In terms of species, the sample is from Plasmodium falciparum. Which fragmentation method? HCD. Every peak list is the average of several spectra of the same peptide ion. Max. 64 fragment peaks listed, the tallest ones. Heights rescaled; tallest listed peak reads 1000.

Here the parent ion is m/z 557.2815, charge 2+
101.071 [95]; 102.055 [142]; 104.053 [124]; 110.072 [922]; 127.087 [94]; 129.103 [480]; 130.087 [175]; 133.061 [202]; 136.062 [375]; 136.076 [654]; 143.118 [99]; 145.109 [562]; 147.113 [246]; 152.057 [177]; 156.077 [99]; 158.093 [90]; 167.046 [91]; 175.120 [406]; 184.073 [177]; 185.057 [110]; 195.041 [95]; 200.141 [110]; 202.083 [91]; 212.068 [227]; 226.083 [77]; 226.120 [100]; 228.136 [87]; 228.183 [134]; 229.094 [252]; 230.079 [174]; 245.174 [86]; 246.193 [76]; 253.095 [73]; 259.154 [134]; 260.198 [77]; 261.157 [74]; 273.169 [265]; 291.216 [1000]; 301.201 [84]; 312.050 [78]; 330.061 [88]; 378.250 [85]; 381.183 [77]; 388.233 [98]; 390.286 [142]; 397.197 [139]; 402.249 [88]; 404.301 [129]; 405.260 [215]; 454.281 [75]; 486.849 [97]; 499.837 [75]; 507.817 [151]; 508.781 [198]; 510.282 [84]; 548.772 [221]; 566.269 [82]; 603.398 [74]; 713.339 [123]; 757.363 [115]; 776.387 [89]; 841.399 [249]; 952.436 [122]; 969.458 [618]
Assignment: [iTRAQ4plex]-QQFNNYR
How sure: 99%
Lower-ranked matches: -
PTMs: an iTRAQ 4-plex tag on the N-terminus | Chemical formula: C46[13C]3H72N15[15N]O14 | Matched intensity: 24% | Bonds covered: 5 of 6 | Order taken from the database: none
Ion assignments: 101.07: imm Q; 136.08: imm Y; 145.11: tag ion; 158.09: y1-NH3+; 175.12: y1+; 245.17: a1+; 273.17: b1+; 548.77: p-NH3++; 566.27: y4+; 713.34: y5+; 776.39: b5+; 841.40: y6+